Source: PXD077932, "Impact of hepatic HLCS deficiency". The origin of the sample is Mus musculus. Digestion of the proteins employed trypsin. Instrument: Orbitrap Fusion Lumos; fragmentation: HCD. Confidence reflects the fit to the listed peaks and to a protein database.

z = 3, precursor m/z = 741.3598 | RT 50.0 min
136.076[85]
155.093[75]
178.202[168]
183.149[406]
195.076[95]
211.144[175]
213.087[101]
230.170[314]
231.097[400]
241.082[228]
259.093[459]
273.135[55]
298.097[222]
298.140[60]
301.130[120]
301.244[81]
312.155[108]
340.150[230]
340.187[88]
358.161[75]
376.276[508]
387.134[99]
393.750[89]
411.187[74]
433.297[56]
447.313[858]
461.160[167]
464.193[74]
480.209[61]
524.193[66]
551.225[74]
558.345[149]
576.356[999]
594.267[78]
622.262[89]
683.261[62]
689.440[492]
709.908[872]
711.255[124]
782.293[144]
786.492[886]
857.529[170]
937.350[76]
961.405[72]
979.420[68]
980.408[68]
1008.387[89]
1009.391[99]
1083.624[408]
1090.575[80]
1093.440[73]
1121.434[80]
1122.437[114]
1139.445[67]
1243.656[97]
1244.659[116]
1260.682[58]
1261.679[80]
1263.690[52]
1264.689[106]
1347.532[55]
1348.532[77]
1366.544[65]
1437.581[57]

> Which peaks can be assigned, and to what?
y1 +K(tmt) = 376.28 | y2 +A = 447.31 | y3 +E = 576.36 | y4 +L = 689.44 | y5 +P = 786.49 | y5(2+) = 393.75 | y6 +A = 857.53 | y8 +PE = 1083.62 | y9 +C(cam) = 1243.66 | b2 +EE = 259.09 | b3 +V = 358.16 | b8 = 979.42 | b9 +C(cam) = 1139.45 | y3-H2O = 558.35 | b2-H2O = 241.08 | b3-H2O = 340.15 | b4-H2O = 411.19 | b8-H2O = 961.41 | b9-H2O = 1121.43 | b11-H2O = 1347.53 | a2 = 231.10 | internal-PL-CO = 183.15 | internal-PL = 211.14 | internal-YH-CO = 273.14 | internal-HC(cam) = 298.10 | internal-PEA = 298.14 | internal-YH = 301.13 | internal-PLE = 340.19 | internal-C(cam)PE = 387.13 | internal-YHC(cam) = 461.16 | internal-YYH = 464.19 | internal-HC(cam)PE = 524.19 | internal-SYYH = 551.23 | imm. Y = 136.08 | whole tag = 230.17 | y9 iso1 = 1244.66 | b11-H2O iso1 = 1348.53

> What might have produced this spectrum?
EEVASYYHC(cam)PEAPLEAK(tmt)
Match probability: 99%
Other possibilities: none

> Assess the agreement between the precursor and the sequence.
Calc. m/z 741.3594, error +0.5 ppm.

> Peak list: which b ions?
b2, b3, b8 and b9.

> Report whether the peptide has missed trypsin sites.
None.

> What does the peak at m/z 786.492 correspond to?
Ion: y5. m/z: 786.492. Corresponds to the last 5 residues (PLEAK), charge 1+.